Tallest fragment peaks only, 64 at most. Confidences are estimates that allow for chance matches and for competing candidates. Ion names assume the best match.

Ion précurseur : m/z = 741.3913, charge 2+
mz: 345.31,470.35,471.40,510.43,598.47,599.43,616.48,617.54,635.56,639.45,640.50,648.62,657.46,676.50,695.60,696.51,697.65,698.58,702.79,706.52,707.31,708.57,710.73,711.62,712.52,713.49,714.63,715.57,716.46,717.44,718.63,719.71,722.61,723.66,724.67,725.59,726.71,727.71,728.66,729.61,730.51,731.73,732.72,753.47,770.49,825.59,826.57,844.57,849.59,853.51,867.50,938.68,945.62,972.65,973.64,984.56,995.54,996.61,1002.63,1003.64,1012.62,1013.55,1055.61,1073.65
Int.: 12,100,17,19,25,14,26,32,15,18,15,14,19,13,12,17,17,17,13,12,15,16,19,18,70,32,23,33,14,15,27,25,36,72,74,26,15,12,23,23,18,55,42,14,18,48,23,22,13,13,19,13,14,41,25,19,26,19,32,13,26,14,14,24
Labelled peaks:
470.35 → y4
598.47 → y5 +Q
712.52 → y6 +N
825.59 → y7 +I
972.65 → y8 +F
617.54 → y10++ +NF
510.43 → b4
657.46 → b5 +F
770.49 → b6 +I
1012.62 → b8 +NQ
345.31 → b3-H2O
639.45 → b5-H2O
753.47 → b6-NH3
867.50 → b7-NH3
995.54 → b8-NH3
471.40 → y4 M+1
713.49 → y6 M+1
826.57 → y7 M+1
973.64 → y8 M+1
996.61 → b8-NH3 M+1
1013.55 → b8 M+1
Top candidate: TFNFFINQPVVR, 99%
Elemental formula: C71H104N18O17
Monoisotopic mass: 1480.7827 Da
Precursor mass error: -9.9 ppm
Neutral mass: 1480.768 Da
Order taken from the database: T1-F2, N3-F4, P9-R12

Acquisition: The proteins had been digested by trypsin. Data acquired on LTQ Orbitrap Velos. MS2 resolution: low (0.5 m/z tolerance).